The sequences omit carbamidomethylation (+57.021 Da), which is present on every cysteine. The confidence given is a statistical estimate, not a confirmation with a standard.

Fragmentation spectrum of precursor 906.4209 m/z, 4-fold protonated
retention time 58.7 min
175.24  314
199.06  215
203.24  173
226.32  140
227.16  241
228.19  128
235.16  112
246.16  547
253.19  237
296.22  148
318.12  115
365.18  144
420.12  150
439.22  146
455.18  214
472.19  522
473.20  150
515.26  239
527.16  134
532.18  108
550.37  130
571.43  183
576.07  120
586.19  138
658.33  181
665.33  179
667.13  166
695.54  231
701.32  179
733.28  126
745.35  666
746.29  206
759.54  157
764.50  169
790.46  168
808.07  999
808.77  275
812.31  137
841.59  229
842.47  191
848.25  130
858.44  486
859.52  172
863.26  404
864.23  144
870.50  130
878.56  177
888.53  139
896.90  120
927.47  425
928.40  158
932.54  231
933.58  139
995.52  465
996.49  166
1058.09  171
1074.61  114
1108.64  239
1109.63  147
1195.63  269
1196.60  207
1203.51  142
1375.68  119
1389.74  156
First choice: LLSVHDFDFEGDSDDSTQPQGHSLHLSSVPEAR
P(correct): 0.99
PTMs: none
Molecular formula: C155H232N44O57
Calculated mass: 3621.6608 Da
Error: -1.7 ppm
Intensity explained: 60%
Bonds covered: 21 of 32
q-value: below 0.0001
From protein: Melanophilin (MLPH, Q9BV36)
Residues: 189-221
Protein's organism: Homo sapiens
Neutral mass: 3621.654 Da
Interpreted peaks:
175.24  y1
246.16  y2
472.19  y4
571.43  y5
658.33  y6
745.35  y7
858.44  y8
995.52  y9
1108.64  y10
1195.63  y11
1389.74  y13
695.54  y13²⁺
759.54  y14²⁺
808.07  y15²⁺
227.16  b2
550.37  b5
665.33  b6
812.31  b7
927.47  b8
1074.61  b9
1203.51  b10
1375.68  b12
455.18  y4-NH3
296.22  b3-H2O
473.20  y4 13C
746.29  y7 13C
859.52  y8 13C
928.40  b8 13C
996.49  y9 13C
1109.63  y10 13C
1196.60  y11 13C

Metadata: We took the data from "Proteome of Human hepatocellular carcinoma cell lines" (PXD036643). The sample originates from Homo sapiens. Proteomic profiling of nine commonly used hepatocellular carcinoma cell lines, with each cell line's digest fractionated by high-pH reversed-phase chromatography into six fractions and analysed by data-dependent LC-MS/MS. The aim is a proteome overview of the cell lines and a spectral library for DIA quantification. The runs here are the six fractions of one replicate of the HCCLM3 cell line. Experimental condition: run type: fraction series; strain: HCCLM3; material: cultured cells; health: hepatocellular carcinoma; medium: DMEM with 10% fetal bovine serum; extract: whole-cell lysate tryptic peptides, high-pH reversed-phase fractionated; fraction: 4. For digestion, trypsin was used. The mass spectrometer used was Q Exactive HF, with HCD as the fragmentation method. The fragment scans are low resolution (about ±0.5 m/z).